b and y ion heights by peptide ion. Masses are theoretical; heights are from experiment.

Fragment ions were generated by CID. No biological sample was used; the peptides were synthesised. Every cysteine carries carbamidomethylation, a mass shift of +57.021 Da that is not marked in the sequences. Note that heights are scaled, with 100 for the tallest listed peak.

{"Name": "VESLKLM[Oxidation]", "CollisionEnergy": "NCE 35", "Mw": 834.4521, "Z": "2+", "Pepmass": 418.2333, "mz": [229.118, 279.137, 316.150, 368.699, 407.232, 520.316, 607.348, 670.413, 736.391], "ab": [46, 3, 4, 1, 4, 6, 100, 1, 5], "annotation": ["b2", "y2", "b3", "y6++", "y3", "y4", "y5", "b6", "y6"]}

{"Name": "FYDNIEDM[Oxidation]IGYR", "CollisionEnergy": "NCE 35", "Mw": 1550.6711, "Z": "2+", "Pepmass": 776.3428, "mz": [311.139, 338.182, 395.204, 426.166, 506.742, 508.288, 540.209, 563.763, 621.277, 653.293, 655.323, 702.809, 770.350, 782.336, 897.362, 899.393, 1012.477, 1044.398, 1126.520, 1157.482, 1214.503, 1241.547, 1377.567], "ab": [3, 14, 37, 8, 2, 14, 7, 1, 8, 39, 19, 8, 21, 1, 10, 100, 12, 8, 12, 16, 7, 21, 9], "annotation": ["b2", "y2", "y3", "b3", "y8++", "y4", "b4", "y9++", "y10++", "b5", "y5", "y11++", "y6", "b6", "b7", "y7", "y8", "b8", "y9", "b9", "b10", "y10", "b11"]}

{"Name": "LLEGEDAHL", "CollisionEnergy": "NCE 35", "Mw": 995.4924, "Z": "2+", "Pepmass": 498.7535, "mz": [227.175, 228.116, 269.161, 340.198, 356.218, 385.669, 413.239, 433.206, 442.211, 455.225, 542.282, 584.267, 641.289, 657.309, 770.332, 865.405, 883.416], "ab": [39, 2, 2, 6, 11, 4, 2, 6, 7, 6, 2, 3, 32, 4, 100, 1, 4], "annotation": ["b2", "y4++", "y2", "y3", "b3", "y7++", "b4", "b8++", "y8++", "y4", "b5", "y5", "y6", "b6", "y7", "b8", "y8"]}

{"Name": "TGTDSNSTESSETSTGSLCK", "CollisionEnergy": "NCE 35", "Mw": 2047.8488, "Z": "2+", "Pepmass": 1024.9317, "mz": [307.143, 375.151, 420.228, 462.183, 507.260, 564.281, 576.226, 663.258, 665.329, 693.806, 737.322, 752.361, 764.306, 794.344, 837.860, 853.408, 893.348, 895.373, 945.897, 974.408, 980.380, 982.451, 1067.412, 1069.483, 1156.515, 1196.455, 1285.558, 1297.503, 1384.535, 1386.605, 1473.637, 1485.582, 1542.604, 1587.680, 1629.636, 1674.712, 1742.720, 1789.739, 1902.750], "ab": [6, 5, 6, 3, 6, 22, 5, 4, 27, 2, 2, 43, 4, 2, 9, 54, 12, 9, 8, 5, 17, 28, 3, 56, 100, 12, 39, 13, 6, 45, 39, 7, 2, 18, 2, 19, 4, 2, 6], "annotation": ["y2", "b4", "y3", "b5", "y4", "y5", "b6", "b7", "y6", "y13++", "y14++", "y7", "b8", "y15++", "y16++", "y8", "b9", "y17++", "y18++", "y19++", "b10", "y9", "b11", "y10", "y11", "b12", "y12", "b13", "b14", "y13", "y14", "b15", "b16", "y15", "b17", "y16", "b18", "y17", "b19"]}

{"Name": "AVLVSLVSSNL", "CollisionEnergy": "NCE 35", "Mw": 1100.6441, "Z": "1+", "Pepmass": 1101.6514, "mz": [333.177, 420.209, 470.297, 519.277, 583.381, 682.450, 719.393, 769.482, 818.462, 856.514, 931.546, 970.557, 1030.614], "ab": [2, 2, 7, 5, 48, 100, 10, 45, 10, 22, 9, 61, 6], "annotation": ["y3", "y4", "b5", "y5", "b6", "b7", "y7", "b8", "y8", "b9", "y9", "b10", "y10"]}

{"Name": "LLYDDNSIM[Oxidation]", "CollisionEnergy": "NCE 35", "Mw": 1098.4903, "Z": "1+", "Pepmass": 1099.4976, "mz": [366.169, 390.239, 480.212, 505.266, 595.239, 620.293, 710.266, 734.336, 821.368, 873.329, 934.452, 986.414], "ab": [4, 4, 21, 17, 25, 26, 23, 38, 49, 89, 100, 6], "annotation": ["y3", "b3", "y4", "b4", "y5", "b5", "y6", "b6", "b7", "y7", "b8", "y8"]}

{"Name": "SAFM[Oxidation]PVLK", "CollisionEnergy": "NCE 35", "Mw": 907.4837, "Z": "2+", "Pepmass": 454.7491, "mz": [147.113, 159.076, 260.197, 306.145, 375.715, 411.233, 603.353, 649.301, 750.422, 762.385], "ab": [2, 12, 5, 6, 100, 7, 15, 2, 59, 5], "annotation": ["y1", "b2", "y2", "b3", "y6++", "y7++", "y5", "b6", "y6", "b7"]}

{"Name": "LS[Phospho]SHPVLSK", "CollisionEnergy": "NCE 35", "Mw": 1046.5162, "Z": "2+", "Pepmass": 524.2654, "mz": [147.113, 234.145, 253.094, 281.090, 301.620, 340.708, 347.229, 384.224, 407.697, 451.213, 467.723, 505.181, 543.350, 680.409, 701.302, 767.441, 814.386, 901.418, 934.439], "ab": [1, 18, 1, 6, 3, 41, 15, 39, 11, 9, 70, 60, 100, 15, 14, 8, 16, 13, 1], "annotation": ["y1", "y2", "b4++", "b2", "b5++", "y6++", "y3", "y7++", "b7++", "b8++", "y8++", "b4", "y5", "y6", "b6", "y7", "b7", "b8", "y8"]}

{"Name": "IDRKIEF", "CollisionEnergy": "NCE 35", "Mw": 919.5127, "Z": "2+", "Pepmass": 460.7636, "mz": [166.086, 295.129, 313.703, 346.708, 378.224, 385.219, 513.314, 626.398, 692.409, 755.441], "ab": [22, 11, 11, 44, 100, 6, 11, 33, 11, 22], "annotation": ["y1", "y2", "b5++", "y5++", "b6++", "b3", "b4", "b5", "y5", "b6"]}

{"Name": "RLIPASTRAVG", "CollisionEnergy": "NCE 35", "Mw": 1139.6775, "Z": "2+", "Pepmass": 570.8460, "mz": [175.108, 246.145, 252.150, 270.192, 276.187, 295.666, 319.703, 331.185, 370.227, 379.711, 383.277, 402.246, 436.253, 448.277, 480.329, 483.796, 492.795, 503.294, 533.330, 551.366, 590.326, 638.398, 661.363, 739.446, 758.416, 871.500, 966.584, 984.584], "ab": [13, 3, 2, 8, 2, 1, 2, 1, 1, 9, 58, 6, 5, 95, 4, 50, 7, 9, 44, 19, 9, 17, 9, 12, 100, 35, 7, 45], "annotation": ["y2", "y3", "y5++", "b2", "b5++", "y6++", "b6++", "y7++", "b7++", "y8++", "b3", "y4", "y9++", "b8++", "b4", "b9++", "y10++", "y5", "b10++", "b5", "y6", "b6", "y7", "b7", "y8", "y9", "b9", "y10"]}

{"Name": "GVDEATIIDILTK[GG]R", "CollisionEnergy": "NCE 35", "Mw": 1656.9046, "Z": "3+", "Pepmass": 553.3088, "mz": [272.124, 417.257, 486.795, 518.305, 593.861, 629.380, 631.389, 693.901, 742.404, 751.415], "ab": [1, 1, 1, 3, 6, 5, 2, 4, 7, 100], "annotation": ["b3", "y2", "y7++", "y3", "y9++", "y10++", "y4", "y11++", "b13++", "y12++"]}